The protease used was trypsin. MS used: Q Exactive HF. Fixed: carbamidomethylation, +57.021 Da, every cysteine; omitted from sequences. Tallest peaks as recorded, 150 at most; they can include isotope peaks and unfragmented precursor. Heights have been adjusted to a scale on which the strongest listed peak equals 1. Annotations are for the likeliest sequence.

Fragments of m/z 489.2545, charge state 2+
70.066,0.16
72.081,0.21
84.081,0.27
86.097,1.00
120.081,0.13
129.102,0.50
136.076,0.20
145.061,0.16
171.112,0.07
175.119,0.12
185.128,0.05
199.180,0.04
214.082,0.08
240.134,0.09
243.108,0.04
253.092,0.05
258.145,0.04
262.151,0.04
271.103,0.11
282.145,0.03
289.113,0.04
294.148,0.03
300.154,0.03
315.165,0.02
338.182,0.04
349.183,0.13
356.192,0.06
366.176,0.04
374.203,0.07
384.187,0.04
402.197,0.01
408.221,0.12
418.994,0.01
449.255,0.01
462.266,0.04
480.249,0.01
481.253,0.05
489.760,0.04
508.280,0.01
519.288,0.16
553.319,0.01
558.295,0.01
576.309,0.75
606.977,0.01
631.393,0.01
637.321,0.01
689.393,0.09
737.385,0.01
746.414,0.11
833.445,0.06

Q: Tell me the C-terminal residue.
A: Arginine, written R.

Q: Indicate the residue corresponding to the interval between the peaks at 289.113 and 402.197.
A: Delta = 113.084; match: leucine or isoleucine (L/I) (residue mass 113.084).

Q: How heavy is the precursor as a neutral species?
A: M = (m/z − 1.00728) × 2 = 976.494 Da.

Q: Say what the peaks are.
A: 86.097 (imm L/I); 576.309 (y6); 519.288 (y5); 145.061 (b2); 349.183 (y3); 408.221 (y9-H2O²⁺); 175.119 (y1); 746.414 (y8); 271.103 (b4-H2O); 240.134 (internal SGL-H2O); 689.393 (y7); 214.082 (b3-H2O); 171.112 (internal GL); 374.203 (a5); 833.445 (y9); 262.151 (y2); 384.187 (b5-H2O); 258.145 (internal SGL); 289.113 (b4); 462.266 (y4); 315.165 (internal SGLG); 402.197 (b5); 558.295 (y6-H2O); 480.249 (prec-H2O²⁺)

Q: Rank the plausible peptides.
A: GSSGLGGISSR - very high

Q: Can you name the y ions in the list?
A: y1, y2, y3, y4, y5, y6, y7, y8 and y9.

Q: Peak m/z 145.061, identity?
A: The peak at m/z 145.061 is b2: the first 2 residues (GS), charge 1+.